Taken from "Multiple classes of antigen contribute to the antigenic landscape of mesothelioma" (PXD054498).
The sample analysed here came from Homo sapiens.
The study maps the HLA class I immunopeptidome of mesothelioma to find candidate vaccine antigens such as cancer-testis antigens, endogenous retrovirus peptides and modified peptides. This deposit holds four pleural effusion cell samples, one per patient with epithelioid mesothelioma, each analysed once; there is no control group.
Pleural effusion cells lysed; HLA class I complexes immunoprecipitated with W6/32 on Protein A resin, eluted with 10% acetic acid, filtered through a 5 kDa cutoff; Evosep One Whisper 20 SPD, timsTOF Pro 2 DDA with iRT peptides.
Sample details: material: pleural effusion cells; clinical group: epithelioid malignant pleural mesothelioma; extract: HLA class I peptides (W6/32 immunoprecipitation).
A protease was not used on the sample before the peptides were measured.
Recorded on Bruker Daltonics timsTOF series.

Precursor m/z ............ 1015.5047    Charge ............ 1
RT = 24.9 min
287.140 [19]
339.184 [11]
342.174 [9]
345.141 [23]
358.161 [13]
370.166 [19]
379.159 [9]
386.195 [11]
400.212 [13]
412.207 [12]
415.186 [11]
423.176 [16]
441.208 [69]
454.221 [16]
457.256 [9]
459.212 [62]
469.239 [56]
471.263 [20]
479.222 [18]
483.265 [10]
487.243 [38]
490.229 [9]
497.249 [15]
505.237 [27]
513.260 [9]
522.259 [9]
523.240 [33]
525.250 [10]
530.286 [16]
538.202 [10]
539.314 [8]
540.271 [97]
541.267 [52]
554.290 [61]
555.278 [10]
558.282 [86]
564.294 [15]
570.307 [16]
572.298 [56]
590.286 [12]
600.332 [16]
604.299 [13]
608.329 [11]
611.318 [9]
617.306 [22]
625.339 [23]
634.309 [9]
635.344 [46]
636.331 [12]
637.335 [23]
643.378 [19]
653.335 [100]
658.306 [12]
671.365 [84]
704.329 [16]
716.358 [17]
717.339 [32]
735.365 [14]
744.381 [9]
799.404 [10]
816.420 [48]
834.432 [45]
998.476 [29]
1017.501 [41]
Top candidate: ATNLSALYY [70%]; or VTANTAIYY [15%]
More than one sequence is compatible with the scan.
Observed mass: 1014.497 Da
Annotation under the best match: 287.140: b3, 345.141: y2, 386.195: internal NLSA, 400.212: b4, 469.239: b5-H2O, 487.243: b5, 530.286: a6, 540.271: b6-H2O, 541.267: b6-NH3, 558.282: b6, 643.378: a7, 653.335: b7-H2O, 671.365: b7, 816.420: b8-H2O, 834.432: b8, 998.476: precursor-NH3